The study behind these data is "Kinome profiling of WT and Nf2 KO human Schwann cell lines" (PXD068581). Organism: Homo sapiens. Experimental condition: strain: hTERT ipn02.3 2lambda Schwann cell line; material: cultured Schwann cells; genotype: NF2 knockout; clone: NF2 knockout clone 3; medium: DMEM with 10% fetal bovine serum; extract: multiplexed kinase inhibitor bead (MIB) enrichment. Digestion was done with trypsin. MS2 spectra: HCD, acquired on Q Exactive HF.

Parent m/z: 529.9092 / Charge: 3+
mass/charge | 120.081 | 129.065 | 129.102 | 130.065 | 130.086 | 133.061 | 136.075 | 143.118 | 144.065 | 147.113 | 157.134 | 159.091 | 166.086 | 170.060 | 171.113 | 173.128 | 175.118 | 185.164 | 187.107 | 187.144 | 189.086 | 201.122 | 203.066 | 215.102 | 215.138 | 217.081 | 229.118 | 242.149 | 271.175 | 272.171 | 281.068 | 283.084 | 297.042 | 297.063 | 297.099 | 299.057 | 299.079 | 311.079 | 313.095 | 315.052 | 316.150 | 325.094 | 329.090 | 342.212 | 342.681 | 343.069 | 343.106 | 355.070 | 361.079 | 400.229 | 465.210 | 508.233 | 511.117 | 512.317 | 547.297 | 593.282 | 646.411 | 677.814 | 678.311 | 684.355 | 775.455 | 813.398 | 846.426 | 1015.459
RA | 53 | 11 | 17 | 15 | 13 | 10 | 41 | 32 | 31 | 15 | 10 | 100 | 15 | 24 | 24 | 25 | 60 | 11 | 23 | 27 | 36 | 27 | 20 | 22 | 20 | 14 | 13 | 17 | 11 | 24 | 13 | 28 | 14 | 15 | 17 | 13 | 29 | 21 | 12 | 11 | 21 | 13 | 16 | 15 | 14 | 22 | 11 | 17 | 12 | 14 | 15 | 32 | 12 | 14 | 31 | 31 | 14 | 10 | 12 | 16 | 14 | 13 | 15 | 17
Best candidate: DTWGLSDEHFQPR
Certainty: 99%
PTMs: none
Molecular formula: C70H98N20O23
Error: -3.5 ppm
Intensity explained: 37%
Cleavages seen: 9 of 12
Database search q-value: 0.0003
Taxon: Homo sapiens
Fragment assignments: 120.081: immonium F | 159.091: immonium W | 175.118: y1 | 189.086: a2 | 217.081: b2 | 272.171: y2 | 316.150: LSD internal | 342.681: y5^2+ | 400.229: y3 | 508.233: y8^2+ | 547.297: y4 | 593.282: y10^2+ | 677.814: y11-NH3^2+ | 678.311: y11-NH3^2+ isotope | 684.355: y5 | 813.398: y6 | 1015.459: y8